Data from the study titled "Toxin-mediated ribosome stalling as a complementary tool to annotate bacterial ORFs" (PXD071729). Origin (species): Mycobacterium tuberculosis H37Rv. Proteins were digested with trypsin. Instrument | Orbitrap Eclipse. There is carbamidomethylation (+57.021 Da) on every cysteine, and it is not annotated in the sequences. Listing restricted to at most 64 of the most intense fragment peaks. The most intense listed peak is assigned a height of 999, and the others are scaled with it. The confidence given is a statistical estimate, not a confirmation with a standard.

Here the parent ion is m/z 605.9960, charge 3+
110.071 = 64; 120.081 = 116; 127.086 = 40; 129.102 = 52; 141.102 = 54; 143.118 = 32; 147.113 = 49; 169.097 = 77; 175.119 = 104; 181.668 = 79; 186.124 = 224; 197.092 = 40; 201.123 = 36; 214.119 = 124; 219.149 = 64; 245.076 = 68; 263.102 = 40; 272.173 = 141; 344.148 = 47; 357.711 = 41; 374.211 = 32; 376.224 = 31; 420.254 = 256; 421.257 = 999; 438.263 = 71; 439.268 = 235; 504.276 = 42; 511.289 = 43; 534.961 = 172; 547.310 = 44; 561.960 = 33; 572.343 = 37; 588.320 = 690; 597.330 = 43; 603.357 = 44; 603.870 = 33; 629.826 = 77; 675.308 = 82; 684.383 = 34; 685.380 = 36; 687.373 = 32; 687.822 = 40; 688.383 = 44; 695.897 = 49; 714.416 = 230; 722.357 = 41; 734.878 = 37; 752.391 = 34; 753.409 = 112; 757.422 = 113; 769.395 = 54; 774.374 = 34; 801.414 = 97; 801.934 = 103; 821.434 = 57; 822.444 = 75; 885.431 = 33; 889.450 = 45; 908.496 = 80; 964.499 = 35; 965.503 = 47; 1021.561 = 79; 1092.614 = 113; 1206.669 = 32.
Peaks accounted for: immonium H (110.071), y1-18 (129.102), y1 (147.113), a2 (186.124), b2-17 (197.092), y2-17 (201.123), b2 (214.119), y8^2 (357.711), y4 (376.224), y6 (504.276), y11^2 (511.289), y18^3 (534.961), y13^2 (603.357), y16-17^2 (687.373), y16^2 (695.897), y8 (714.416), y17^2 (753.409), y18^2 (801.934), b10 (908.496), b11 (965.503), y11 (1021.561), y12 (1092.614)
Candidates, best first:
- VNPN[Deamidated]GGAIALGHPLGATGAK	0.98
Calculated monoisotopic mass: 1814.9639 Da
Mass error: +1.3 ppm
Explained intensity: 29%
Source protein: Steroid 3-ketoacyl-CoA thiolase FadA6 (fadA6, I6XHJ3)
Organism: Mycobacterium tuberculosis